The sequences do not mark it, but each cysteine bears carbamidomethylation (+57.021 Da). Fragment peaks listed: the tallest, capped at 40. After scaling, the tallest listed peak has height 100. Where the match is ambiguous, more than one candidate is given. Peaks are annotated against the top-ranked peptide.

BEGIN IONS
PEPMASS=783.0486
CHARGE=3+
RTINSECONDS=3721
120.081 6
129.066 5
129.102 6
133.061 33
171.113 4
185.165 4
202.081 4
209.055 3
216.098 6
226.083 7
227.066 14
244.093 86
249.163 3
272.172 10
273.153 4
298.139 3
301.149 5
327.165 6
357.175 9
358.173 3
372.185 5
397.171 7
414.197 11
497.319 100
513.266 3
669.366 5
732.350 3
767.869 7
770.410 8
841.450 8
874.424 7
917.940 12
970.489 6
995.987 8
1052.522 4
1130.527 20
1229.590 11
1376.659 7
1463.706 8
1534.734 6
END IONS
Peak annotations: 120.081 [Imm-F]; 171.113 [IG internal]; 202.081 [SGG internal]; 216.098 [a2]; 226.083 [b2-H2O]; 227.066 [b2-NH3]; 244.093 [b2]; 249.163 [y4²⁺]; 272.172 [y2]; 301.149 [GVSG internal]; 357.175 [b3]; 397.171 [b4-NH3]; 414.197 [b4]; 497.319 [y4]; 513.266 [b5]; 669.366 [y6]; 732.350 [y13²⁺]; 767.869 [y14²⁺]; 770.410 [y7]; 841.450 [y8]; 874.424 [y17²⁺]; 917.940 [y18²⁺]; 970.489 [y9]; 995.987 [y20²⁺]; 1052.522 [y21²⁺]; 1130.527 [y10]; 1229.590 [y11]; 1376.659 [y12]; 1463.706 [y13]; 1534.734 [y14]
Sequence: DQIGVSGGVASFVCQ[Deamidated]ATGDPKPR
How sure: confident, 99%
Mods: deamidation on Q15
Share of listed intensity explained: 84%
Cleavages seen: 16 of 22
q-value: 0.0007
Precursor neutral mass: 2346.124 Da

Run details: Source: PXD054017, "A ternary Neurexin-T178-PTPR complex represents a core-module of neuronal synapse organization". The study covers Mus musculus and Rattus norvegicus. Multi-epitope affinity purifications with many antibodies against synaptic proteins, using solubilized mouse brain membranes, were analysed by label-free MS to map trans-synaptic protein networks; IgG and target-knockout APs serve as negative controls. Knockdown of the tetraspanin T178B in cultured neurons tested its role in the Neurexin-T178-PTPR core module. Enzymatic digestion was performed using trypsin.